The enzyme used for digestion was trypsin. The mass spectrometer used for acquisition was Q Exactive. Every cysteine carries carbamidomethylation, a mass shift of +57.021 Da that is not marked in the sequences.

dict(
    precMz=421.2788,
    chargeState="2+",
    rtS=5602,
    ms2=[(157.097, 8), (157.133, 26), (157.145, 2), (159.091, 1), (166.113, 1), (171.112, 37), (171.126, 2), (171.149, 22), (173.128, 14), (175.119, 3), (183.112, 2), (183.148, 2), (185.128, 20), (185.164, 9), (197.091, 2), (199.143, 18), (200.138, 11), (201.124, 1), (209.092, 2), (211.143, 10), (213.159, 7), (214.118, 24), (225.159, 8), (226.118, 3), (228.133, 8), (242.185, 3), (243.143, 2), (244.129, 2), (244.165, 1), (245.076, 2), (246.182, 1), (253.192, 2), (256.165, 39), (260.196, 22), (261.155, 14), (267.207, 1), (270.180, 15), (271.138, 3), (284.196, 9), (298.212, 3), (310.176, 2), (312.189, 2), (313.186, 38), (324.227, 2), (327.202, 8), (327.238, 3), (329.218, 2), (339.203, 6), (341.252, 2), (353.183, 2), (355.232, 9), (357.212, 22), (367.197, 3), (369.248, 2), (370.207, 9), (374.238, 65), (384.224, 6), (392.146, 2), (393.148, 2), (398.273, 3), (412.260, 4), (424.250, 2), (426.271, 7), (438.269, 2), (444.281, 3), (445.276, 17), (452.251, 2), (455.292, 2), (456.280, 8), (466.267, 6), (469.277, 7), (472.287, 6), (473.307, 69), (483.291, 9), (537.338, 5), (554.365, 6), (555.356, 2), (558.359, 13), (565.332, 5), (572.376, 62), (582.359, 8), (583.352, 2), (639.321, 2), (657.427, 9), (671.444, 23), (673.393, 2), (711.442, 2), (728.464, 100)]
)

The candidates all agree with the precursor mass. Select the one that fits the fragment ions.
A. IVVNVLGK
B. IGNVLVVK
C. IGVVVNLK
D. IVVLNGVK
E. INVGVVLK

C, that is, IGVVVNLK.

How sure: confident, 99%
Assignments:
y(7)	728.46
y(4)	473.31
y(3)	374.24
y(5)	572.38
int. GVV	256.17
int. VVN	313.19
b(2)	171.11
int. VN	214.12
y(6)	671.44
y(2)	260.20
int. VV-CO	171.15
y(3)-NH3	357.21
int. VV	199.14
b(3)	270.18
int. NL-CO	200.14
int. GVVV	355.23
int. VNL	327.20
y(4)-NH3	456.28
int. NL	228.13
int. GV	157.10
b(6)	582.36
int. VVNL	426.27
a(6)	554.37
b(6)-NH3	565.33
a(3)	242.19
int. VVV	298.21
b(4)	369.25
y(7)-NH3	711.44
a(4)	341.25